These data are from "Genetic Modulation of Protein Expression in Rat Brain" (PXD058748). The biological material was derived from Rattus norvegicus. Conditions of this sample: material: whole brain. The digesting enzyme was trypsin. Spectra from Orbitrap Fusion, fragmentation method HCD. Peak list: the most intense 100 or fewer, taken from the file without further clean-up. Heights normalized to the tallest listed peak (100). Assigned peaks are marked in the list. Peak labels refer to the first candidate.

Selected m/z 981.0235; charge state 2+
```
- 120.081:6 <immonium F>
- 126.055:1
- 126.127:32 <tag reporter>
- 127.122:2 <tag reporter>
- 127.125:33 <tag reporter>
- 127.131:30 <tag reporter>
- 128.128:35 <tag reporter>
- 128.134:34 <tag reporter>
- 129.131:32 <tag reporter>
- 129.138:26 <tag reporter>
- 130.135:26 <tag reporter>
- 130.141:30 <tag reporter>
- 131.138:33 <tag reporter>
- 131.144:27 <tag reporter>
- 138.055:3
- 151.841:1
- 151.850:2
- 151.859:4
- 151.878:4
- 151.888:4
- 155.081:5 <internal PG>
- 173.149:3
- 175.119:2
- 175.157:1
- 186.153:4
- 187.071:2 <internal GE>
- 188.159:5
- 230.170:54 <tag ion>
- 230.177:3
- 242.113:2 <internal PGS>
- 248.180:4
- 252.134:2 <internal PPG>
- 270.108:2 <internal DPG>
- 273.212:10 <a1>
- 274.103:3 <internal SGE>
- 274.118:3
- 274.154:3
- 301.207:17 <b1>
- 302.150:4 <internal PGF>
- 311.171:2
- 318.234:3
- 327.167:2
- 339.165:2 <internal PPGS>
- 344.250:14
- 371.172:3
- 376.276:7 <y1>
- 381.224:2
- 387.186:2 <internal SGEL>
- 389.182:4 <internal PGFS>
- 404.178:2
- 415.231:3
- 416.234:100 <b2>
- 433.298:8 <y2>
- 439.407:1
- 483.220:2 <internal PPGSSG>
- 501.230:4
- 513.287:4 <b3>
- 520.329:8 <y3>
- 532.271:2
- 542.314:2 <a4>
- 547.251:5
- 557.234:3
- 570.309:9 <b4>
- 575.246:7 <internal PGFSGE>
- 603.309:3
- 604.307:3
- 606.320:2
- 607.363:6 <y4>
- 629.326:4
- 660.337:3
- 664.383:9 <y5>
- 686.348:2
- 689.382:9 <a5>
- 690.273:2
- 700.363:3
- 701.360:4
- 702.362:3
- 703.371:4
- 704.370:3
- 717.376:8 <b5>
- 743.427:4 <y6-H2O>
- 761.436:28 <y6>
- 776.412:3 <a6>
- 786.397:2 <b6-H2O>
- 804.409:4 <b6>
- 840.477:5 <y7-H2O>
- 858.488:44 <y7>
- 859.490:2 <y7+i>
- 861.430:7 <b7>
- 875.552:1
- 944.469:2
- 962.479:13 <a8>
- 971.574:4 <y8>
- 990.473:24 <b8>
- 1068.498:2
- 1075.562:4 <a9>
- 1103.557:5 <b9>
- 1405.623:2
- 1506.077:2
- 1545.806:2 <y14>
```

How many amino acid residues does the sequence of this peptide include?
Its length is 16 residues.

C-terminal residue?
K, lysine.

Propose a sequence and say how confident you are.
{"[TMT6plex]-ADPGFSGELPPGSSGK[TMT6plex]": "firm"}

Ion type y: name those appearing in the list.
y1, y2, y3, y4, y5, y6, y7, y8 and y14.